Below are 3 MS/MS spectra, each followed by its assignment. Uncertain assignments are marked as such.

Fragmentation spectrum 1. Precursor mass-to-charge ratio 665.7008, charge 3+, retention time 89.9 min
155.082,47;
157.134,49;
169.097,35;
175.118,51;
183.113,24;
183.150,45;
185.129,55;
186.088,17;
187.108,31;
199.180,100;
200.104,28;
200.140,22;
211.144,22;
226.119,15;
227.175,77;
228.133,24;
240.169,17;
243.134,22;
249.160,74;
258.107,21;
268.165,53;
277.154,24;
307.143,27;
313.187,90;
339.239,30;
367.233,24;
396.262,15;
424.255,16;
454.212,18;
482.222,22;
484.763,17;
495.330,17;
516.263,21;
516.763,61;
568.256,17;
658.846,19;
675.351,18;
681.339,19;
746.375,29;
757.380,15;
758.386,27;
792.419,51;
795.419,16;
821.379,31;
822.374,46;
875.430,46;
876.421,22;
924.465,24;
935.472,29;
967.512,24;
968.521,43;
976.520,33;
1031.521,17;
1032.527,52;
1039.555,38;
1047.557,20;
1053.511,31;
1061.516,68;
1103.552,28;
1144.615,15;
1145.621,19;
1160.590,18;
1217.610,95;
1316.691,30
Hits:
1) LAQVPGIVGVK(cm)EATGNIDR: medium
Annotated peaks:
155.082,47 <unassigned>;
157.134,49 <a2>;
169.097,35 <unassigned>;
175.118,51 <y1>;
183.113,24 <unassigned>;
183.150,45 <unassigned>;
185.129,55 <b2>;
186.088,17 <unassigned>;
187.108,31 <unassigned>;
199.180,100 <unassigned>;
200.104,28 <unassigned>;
200.140,22 <unassigned>;
211.144,22 <unassigned>;
226.119,15 <unassigned>;
227.175,77 <unassigned>;
228.133,24 <unassigned>;
240.169,17 <unassigned>;
243.134,22 <unassigned>;
249.160,74 <unassigned>;
258.107,21 <unassigned>;
268.165,53 <PGI internal>;
277.154,24 <unassigned>;
307.143,27 <unassigned>;
313.187,90 <b3>;
339.239,30 <unassigned>;
367.233,24 <VPGI internal>;
396.262,15 <unassigned>;
424.255,16 <PGIVG internal>;
454.212,18 <unassigned>;
482.222,22 <unassigned>;
484.763,17 <unassigned>;
495.330,17 <unassigned>;
516.263,21 <unassigned>;
516.763,61 <unassigned>;
568.256,17 <unassigned>;
658.846,19 <y12(2+)>;
675.351,18 <y6>;
681.339,19 <unassigned>;
746.375,29 <y7>;
757.380,15 <unassigned>;
758.386,27 <unassigned>;
792.419,51 <y15(2+)>;
795.419,16 <unassigned>;
821.379,31 <unassigned>;
822.374,46 <unassigned>;
875.430,46 <y8>;
876.421,22 <unassigned>;
924.465,24 <unassigned>;
935.472,29 <unassigned>;
967.512,24 <unassigned>;
968.521,43 <unassigned>;
976.520,33 <unassigned>;
1031.521,17 <unassigned>;
1032.527,52 <unassigned>;
1039.555,38 <unassigned>;
1047.557,20 <unassigned>;
1053.511,31 <unassigned>;
1061.516,68 <y9>;
1103.552,28 <unassigned>;
1144.615,15 <unassigned>;
1145.621,19 <unassigned>;
1160.590,18 <y10>;
1217.610,95 <y11>;
1316.691,30 <y12>

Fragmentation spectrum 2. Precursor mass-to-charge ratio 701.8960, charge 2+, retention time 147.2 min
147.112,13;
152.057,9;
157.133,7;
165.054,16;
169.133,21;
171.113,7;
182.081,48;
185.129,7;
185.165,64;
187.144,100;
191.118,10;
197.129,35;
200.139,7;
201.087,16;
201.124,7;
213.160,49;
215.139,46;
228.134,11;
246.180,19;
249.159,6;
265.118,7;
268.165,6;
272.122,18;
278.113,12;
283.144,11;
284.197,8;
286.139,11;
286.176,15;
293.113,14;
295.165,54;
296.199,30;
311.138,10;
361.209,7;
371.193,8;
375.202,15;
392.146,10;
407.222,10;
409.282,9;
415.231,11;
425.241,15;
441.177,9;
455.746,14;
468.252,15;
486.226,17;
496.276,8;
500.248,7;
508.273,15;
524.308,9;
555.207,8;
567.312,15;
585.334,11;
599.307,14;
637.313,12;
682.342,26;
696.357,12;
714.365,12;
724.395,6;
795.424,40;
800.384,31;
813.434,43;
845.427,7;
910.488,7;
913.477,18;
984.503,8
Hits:
1) TIAEAVDLPVVLY: high
Mass error: +1.4 ppm
Cleavages seen: 6 of 12
Protein: 4-hydroxy-tetrahydrodipicolinate synthase (dapA, Q1LPH2)
Location: 123-135
Organism: Cupriavidus metallidurans
Peptide ends: one end was not made by the enzyme
Annotated peaks:
147.112,13 <unassigned>;
152.057,9 <unassigned>;
157.133,7 <IA-CO internal>;
165.054,16 <unassigned>;
169.133,21 <unassigned>;
171.113,7 <AV internal>;
182.081,48 <y1>;
185.129,7 <IA internal>;
185.165,64 <VL-CO internal>;
187.144,100 <a2>;
191.118,10 <unassigned>;
197.129,35 <b2-H2O>;
200.139,7 <unassigned>;
201.087,16 <AE internal>;
201.124,7 <unassigned>;
213.160,49 <VL internal>;
215.139,46 <b2>;
228.134,11 <unassigned>;
246.180,19 <unassigned>;
249.159,6 <unassigned>;
265.118,7 <unassigned>;
268.165,6 <b3-H2O>;
272.122,18 <AEA internal>;
278.113,12 <unassigned>;
283.144,11 <unassigned>;
284.197,8 <unassigned>;
286.139,11 <AVD internal>;
286.176,15 <b3>;
293.113,14 <unassigned>;
295.165,54 <y2>;
296.199,30 <PVV internal>;
311.138,10 <unassigned>;
361.209,7 <unassigned>;
371.193,8 <AEAV internal>;
375.202,15 <unassigned>;
392.146,10 <unassigned>;
407.222,10 <unassigned>;
409.282,9 <LPVV internal>;
415.231,11 <unassigned>;
425.241,15 <VDLP internal>;
441.177,9 <unassigned>;
455.746,14 <unassigned>;
468.252,15 <unassigned>;
486.226,17 <unassigned>;
496.276,8 <unassigned>;
500.248,7 <unassigned>;
508.273,15 <unassigned>;
524.308,9 <unassigned>;
555.207,8 <unassigned>;
567.312,15 <b6-H2O>;
585.334,11 <unassigned>;
599.307,14 <unassigned>;
637.313,12 <unassigned>;
682.342,26 <b7-H2O>;
696.357,12 <unassigned>;
714.365,12 <unassigned>;
724.395,6 <unassigned>;
795.424,40 <b8-H2O>;
800.384,31 <unassigned>;
813.434,43 <b8>;
845.427,7 <unassigned>;
910.488,7 <b9>;
913.477,18 <unassigned>;
984.503,8 <unassigned>

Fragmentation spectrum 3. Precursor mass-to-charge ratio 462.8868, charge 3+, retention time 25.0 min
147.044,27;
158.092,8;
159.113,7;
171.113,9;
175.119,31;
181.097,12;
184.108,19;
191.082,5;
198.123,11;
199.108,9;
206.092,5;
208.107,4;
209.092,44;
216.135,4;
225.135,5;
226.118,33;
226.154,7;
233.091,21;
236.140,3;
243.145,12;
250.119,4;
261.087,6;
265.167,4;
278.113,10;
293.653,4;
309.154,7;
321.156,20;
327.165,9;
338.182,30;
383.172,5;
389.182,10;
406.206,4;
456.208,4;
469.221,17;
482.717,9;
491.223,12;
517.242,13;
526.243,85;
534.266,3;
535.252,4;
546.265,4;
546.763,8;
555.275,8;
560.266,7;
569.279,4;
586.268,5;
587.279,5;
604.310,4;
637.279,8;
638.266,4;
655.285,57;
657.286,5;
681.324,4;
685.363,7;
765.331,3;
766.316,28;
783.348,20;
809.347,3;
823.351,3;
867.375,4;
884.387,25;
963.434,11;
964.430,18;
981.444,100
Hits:
1) YNKPTQEGMYR: high
Mass error: -0.9 ppm
Cleavages seen: 9 of 10
Protein: 4-hydroxy-tetrahydrodipicolinate synthase (dapA, Q1LPH2)
Location: 109-119
Organism: Cupriavidus metallidurans
Peptide ends: one end was not made by the enzyme
Annotated peaks:
147.044,27 <unassigned>;
158.092,8 <y1-NH3>;
159.113,7 <unassigned>;
171.113,9 <PT-CO internal>;
175.119,31 <y1>;
181.097,12 <PT-H2O internal>;
184.108,19 <unassigned>;
191.082,5 <unassigned>;
198.123,11 <unassigned>;
199.108,9 <PT internal>;
206.092,5 <unassigned>;
208.107,4 <unassigned>;
209.092,44 <unassigned>;
216.135,4 <unassigned>;
225.135,5 <unassigned>;
226.118,33 <unassigned>;
226.154,7 <KP internal>;
233.091,21 <unassigned>;
236.140,3 <unassigned>;
243.145,12 <NK internal>;
250.119,4 <a2>;
261.087,6 <b2-NH3>;
265.167,4 <unassigned>;
278.113,10 <b2>;
293.653,4 <b5-H2O(2+)>;
309.154,7 <PTQ-H2O internal>;
321.156,20 <y2-NH3>;
327.165,9 <PTQ internal>;
338.182,30 <y2>;
383.172,5 <y6-H2O(2+)>;
389.182,10 <b3-NH3>;
406.206,4 <b3>;
456.208,4 <PTQE internal>;
469.221,17 <y3>;
482.717,9 <y8-NH3(2+)>;
491.223,12 <y8(2+)>;
517.242,13 <unassigned>;
526.243,85 <y4>;
534.266,3 <unassigned>;
535.252,4 <unassigned>;
546.265,4 <y9-H2O(2+)>;
546.763,8 <y9-NH3(2+)>;
555.275,8 <y9(2+)>;
560.266,7 <unassigned>;
569.279,4 <unassigned>;
586.268,5 <unassigned>;
587.279,5 <b5-NH3>;
604.310,4 <b5>;
637.279,8 <y5-H2O>;
638.266,4 <y5-NH3>;
655.285,57 <y5>;
657.286,5 <unassigned>;
681.324,4 <unassigned>;
685.363,7 <unassigned>;
765.331,3 <y6-H2O>;
766.316,28 <y6-NH3>;
783.348,20 <y6>;
809.347,3 <unassigned>;
823.351,3 <unassigned>;
867.375,4 <y7-NH3>;
884.387,25 <y7>;
963.434,11 <y8-H2O>;
964.430,18 <unassigned>;
981.444,100 <y8>

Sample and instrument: Species: Cupriavidus metallidurans CH34. Sample details: medium: Tris-buffered mineral salt medium with sodium gluconate. Proteins were cut into peptides with trypsin. Spectra were acquired by HCD fragmentation; the instrument was Orbitrap Exploris 480.